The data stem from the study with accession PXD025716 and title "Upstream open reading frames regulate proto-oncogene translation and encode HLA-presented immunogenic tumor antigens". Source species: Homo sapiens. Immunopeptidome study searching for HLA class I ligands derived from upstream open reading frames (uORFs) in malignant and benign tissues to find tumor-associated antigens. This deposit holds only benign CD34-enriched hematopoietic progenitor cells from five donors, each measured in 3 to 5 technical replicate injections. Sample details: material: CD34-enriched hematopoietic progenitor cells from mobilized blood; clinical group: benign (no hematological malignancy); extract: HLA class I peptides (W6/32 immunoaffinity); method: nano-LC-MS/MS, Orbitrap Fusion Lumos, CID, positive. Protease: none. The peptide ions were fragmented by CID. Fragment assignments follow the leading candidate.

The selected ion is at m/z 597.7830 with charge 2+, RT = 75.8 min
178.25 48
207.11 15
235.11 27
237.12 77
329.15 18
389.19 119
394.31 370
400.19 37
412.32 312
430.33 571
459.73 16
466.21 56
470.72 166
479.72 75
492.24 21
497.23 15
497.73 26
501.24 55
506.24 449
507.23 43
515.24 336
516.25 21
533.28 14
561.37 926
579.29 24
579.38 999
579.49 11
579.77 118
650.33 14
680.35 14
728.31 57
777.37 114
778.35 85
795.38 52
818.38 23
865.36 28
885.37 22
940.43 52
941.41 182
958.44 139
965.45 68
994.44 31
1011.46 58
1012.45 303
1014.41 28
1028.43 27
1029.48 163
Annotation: [(237.12, "y2 +AF"), (400.19, "y3 +Y"), (818.38, "y6 +RFD"), (965.45, "y7 +F"), (533.28, "b4"), (680.35, "b5 +F"), (795.38, "b6 +D"), (958.44, "b7 +Y"), (479.72, "b7^2"), (1029.48, "b8 +A"), (515.24, "b8^2"), (516.25, "b4-NH3"), (777.37, "b6-H2O"), (778.35, "b6-NH3"), (389.19, "b6-H2O^2"), (940.43, "b7-H2O"), (941.41, "b7-NH3"), (470.72, "b7-H2O^2"), (1011.46, "b8-H2O"), (1012.45, "b8-NH3"), (506.24, "b8-H2O^2")]
Sequence: QTFRFDYAF - 0.99
Chemical formula: C58H75N13O15; Calculated monoisotopic mass: 1193.5506 Da; Error: +0.7 ppm; Protein: Kinesin-like protein KIF2A (KIF2A, O00139); Residues: 272-280; Protein's organism: Homo sapiens; Stretches of unproven order: Q1-T2